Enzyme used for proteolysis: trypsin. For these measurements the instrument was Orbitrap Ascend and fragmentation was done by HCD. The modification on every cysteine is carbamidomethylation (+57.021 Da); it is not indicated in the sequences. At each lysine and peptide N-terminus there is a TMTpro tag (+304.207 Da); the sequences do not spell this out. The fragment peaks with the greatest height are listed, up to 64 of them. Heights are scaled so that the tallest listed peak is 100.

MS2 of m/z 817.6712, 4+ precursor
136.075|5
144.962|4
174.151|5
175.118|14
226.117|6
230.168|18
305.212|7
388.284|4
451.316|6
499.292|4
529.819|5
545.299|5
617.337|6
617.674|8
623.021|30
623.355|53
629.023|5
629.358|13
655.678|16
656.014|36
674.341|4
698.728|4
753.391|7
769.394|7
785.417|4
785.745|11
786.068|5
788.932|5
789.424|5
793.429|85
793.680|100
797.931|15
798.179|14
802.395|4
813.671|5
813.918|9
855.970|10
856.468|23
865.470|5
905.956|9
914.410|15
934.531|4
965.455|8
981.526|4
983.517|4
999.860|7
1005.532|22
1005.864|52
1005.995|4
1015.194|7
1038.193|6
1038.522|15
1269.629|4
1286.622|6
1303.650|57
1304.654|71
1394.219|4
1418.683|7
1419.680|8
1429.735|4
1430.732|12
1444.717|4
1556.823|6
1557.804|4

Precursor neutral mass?
Computed: 3266.656 Da. Method: (m/z − 1.00728) × 4.

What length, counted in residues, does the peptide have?
19 residues.

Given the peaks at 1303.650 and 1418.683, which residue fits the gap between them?
The gap amounts to 115.033; the matching residue is aspartate (D) at residue mass 115.027.

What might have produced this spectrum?
GHKGS(+79.97)FKDDPQLYQEIQER
Assignment confidence: almost certain, 99%

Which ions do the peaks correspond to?
Y immonium = 136.075, y1 = 175.118, cleaved tag = 305.212, b2 = 499.292, y4 = 545.299, b8^3 = 617.337, b8^3 13C = 617.674, b9^3 = 655.678, y13^3 = 656.014, y5 = 674.341, y6 = 802.395, y7 = 965.455, y13^2 = 983.517, y10-NH3 = 1286.622, y10 = 1303.650, y10 13C = 1304.654, y11 = 1418.683, y11 13C = 1419.680, y18-H2O^2 = 1444.717

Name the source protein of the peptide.
Rho guanine nucleotide exchange factor 16 (ARHGEF16, Q5VV41, Homo sapiens), residues 204 to 222.

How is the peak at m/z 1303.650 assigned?
The ion observed at m/z 1303.650 is y10. It represents the last 10 residues (PQLYQEIQER), charge 1+.

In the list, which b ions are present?
b2, b8 and b9.